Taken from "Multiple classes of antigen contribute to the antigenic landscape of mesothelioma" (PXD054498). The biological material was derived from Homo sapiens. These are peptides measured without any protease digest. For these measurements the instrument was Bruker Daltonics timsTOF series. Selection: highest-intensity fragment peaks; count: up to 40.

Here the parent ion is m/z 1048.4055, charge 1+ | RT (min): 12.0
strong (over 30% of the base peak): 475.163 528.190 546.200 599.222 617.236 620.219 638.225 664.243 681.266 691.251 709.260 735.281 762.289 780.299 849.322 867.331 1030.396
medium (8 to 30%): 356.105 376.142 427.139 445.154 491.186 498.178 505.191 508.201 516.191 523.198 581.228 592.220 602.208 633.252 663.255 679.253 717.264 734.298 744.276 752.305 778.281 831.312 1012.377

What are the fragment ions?
b4 at 523.198; b5 +D at 638.225; b6 +A at 709.260; b7 +A at 780.299; b8 +S at 867.331; y5-H2O at 508.201; b4-H2O at 505.191; b5-H2O at 620.219; b6-H2O at 691.251; b7-H2O at 762.289; b8-H2O at 849.322; a6 at 681.266; a7 at 752.305; precursor-H2O at 1030.396; int(EEDA) at 445.154; int(TEED) at 475.163

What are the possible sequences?
YTEEDAASY (confidence 0.99)

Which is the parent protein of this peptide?
cAMP-dependent protein kinase type I-alpha regulatory subunit (PRKAR1A, P10644), residues 105 to 113.

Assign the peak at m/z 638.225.
The identity of the m/z 638.225 peak is b5: the first 5 residues (YTEED), charge 1+.

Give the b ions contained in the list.
b4, b5, b6, b7 and b8.